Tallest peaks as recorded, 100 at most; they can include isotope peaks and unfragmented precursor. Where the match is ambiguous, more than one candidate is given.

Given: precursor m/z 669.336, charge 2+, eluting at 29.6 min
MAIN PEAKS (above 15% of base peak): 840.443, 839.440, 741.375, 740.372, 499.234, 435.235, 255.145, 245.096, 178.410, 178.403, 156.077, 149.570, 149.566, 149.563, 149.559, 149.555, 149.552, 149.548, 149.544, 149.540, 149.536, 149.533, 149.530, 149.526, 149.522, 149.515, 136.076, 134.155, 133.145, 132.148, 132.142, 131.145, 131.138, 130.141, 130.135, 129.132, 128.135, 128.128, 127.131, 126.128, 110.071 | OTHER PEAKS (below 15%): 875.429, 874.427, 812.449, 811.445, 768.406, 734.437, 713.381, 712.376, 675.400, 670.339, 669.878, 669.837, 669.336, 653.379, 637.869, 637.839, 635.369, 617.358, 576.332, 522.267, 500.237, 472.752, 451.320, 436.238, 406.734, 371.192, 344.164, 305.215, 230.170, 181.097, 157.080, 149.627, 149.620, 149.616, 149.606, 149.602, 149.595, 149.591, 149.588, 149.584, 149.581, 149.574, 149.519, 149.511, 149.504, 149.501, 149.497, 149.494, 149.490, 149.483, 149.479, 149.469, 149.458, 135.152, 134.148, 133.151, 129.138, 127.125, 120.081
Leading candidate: [+304.2071]-GC[+57.0215]FAVPM[+15.9949]VH
Probability correct: 55%
Fragment matches:
110.071	Imm-H
120.081	Imm-F
126.128	reporter ion
127.125	reporter ion
127.131	reporter ion
128.128	reporter ion
128.135	reporter ion
129.132	reporter ion
129.138	reporter ion
130.135	reporter ion
130.141	reporter ion
131.138	reporter ion
131.145	reporter ion
132.142	reporter ion
132.148	reporter ion
133.145	reporter ion
133.151	reporter ion
134.148	reporter ion
134.155	reporter ion
135.152	reporter ion
156.077	y1
157.080	y1 iso1
255.145	y2
305.215	intact tag
435.235	y4-CH4SO
436.238	y4-CH4SO iso1
499.234	y4
500.237	y4 iso1
522.267	b2
669.336	parent++
669.837	parent++ iso1
712.376	a4
740.372	b4
741.375	b4 iso1
811.445	a5
812.449	a5 iso1
839.440	b5

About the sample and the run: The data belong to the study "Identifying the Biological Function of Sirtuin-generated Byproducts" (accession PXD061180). The specimen is from Homo sapiens. Protease for the digest: trypsin. Acquired on Orbitrap Fusion Lumos with HCD.